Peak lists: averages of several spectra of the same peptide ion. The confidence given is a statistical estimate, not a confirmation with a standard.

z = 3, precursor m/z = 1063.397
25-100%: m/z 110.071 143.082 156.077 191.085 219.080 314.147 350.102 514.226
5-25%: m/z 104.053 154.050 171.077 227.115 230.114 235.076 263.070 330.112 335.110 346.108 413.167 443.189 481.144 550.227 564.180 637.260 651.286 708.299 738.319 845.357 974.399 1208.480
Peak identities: y1 = 156.077 | y2 = 227.115 | y3 = 314.147 | y4 = 443.189 | y5 = 514.226 | y6 = 651.286 | y7 = 738.319 | b2 = 235.076 | b3 = 350.102 | b4 = 481.144 | b2-CH4SO = 171.077 | b5-H2O = 564.180 | internal-MS-CO = 191.085 | internal-MS = 219.080 | internal-TQ = 230.114 | internal-M[+15.9949]D = 263.070 | internal-PEGE = 413.167 | internal-PEGEH = 550.227 | internal-PEGEHS = 637.260 | immonium M = 104.053 | immonium H = 110.071
Interpretation: SM[+15.9949]DMTQPEGEHSAHEGMEGM[+15.9949]DMSHAESAH, probability 40%; alternatively SM[+15.9949]DMTQPEGEHSAHEGM[+15.9949]EGMDMSHAESAH, probability 35%; alternatively SM[+15.9949]DMTQPEGEHSAHEGMEGMDM[+15.9949]SHAESAH, probability 15%
Protein match: Cytochrome bo(3) ubiquinol oxidase subunit 2 (cyoA, P0ABJ1)
Protein's organism: Escherichia coli

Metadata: The sample analysed here came from Escherichia coli. The peptide ions were fragmented by HCD.